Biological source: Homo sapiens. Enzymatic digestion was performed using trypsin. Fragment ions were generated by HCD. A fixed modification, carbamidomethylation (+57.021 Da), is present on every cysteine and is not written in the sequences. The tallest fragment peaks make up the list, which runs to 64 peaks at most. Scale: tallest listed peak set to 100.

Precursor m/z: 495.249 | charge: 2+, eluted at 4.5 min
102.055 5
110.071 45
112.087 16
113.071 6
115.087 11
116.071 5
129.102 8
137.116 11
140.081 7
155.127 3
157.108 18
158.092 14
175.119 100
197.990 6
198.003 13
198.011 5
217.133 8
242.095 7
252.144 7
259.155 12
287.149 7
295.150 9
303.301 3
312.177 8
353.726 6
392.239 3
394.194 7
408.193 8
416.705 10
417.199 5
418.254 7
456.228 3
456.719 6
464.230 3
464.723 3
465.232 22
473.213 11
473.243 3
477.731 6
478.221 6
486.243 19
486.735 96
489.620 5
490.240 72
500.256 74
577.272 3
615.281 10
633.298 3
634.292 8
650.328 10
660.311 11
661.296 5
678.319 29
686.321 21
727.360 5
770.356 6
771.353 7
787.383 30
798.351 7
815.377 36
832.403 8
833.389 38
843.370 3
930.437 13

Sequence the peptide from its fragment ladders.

The precursor is at m/z 495.249, its charge is 2+, and its neutral mass is 988.483 Da.

The y ions, taken from the C-terminus, build up from water plus a proton (19.018):
y1 175.119: +156.101 = R
y2 312.177: +137.058 = H
y4 500.256: +188.079 = a gap, perhaps G + M, or S + T
y5 615.281: +115.025 = D
y6 686.321: +71.040 = A
y7 833.389: +147.068 = F
Intact peptide (MH+) less the final y ion: 156.10 = R

b ions read from the N-terminal end; the starting point is a proton (1.007):
b(n) 490.240: +489.233 = residues not identified by this step
b(n) 577.272: +87.032 = S
b(n) 678.319: +101.047 = T
b(n) 815.377: +137.058 = H
Subtracting water and the last b ion from MH+: 156.10 = R

The match is the peptide RFADSTHR. Its calculated mass is 988.484 Da.

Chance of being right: 0.99
What each peak is:
| m/z | ion |
|---|---|
| 175.119 | y1 |
| 312.177 | y2 |
| 500.256 | y4 |
| 615.281 | y5 |
| 686.321 | y6 |
| 833.389 | y7 |
| 417.199 | y7^2 |
| 490.240 | b4 |
| 577.272 | b5 |
| 678.319 | b6 |
| 815.377 | b7 |
| 408.193 | b7^2 |
| 157.108 | y1-H2O |
| 158.092 | y1-NH3 |
| 295.150 | y2-NH3 |
| 287.149 | b2-NH3 |
| 473.213 | b4-NH3 |
| 660.311 | b6-H2O |
| 661.296 | b6-NH3 |
| 798.351 | b7-NH3 |
| 650.328 | a6 |
| 787.383 | a7 |
| 486.243 | prec-H2O^2 |
| 486.735 | prec-NH3^2 |
| 110.071 | H immonium |
| 112.087 | R-NH3 immonium |